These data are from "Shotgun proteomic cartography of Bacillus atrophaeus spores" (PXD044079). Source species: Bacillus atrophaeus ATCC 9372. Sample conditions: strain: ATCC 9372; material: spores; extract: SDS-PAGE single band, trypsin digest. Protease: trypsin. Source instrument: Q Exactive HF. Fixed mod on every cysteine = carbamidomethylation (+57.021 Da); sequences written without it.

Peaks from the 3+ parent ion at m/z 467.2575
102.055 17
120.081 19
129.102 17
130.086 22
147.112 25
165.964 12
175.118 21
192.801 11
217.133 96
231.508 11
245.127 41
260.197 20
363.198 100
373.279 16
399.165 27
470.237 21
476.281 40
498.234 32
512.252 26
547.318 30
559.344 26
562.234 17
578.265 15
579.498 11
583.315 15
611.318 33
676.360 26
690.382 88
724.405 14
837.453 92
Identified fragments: 175.118 y1; 363.198 y3; 476.281 y4; 547.318 y5; 676.360 y6; 512.252 b4; 611.318 b5; 724.405 b6; 399.165 internal-PWD; 498.234 internal-PWDV; 102.055 imm(E)
Rank 1: IPWDVLEAISTR 99%
Mods: none
Elemental formula: C64H102N16O19
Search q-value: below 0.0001
Precursor neutral mass: 1398.751 Da
Residues the ladder does not order: I1-D4, S10-T11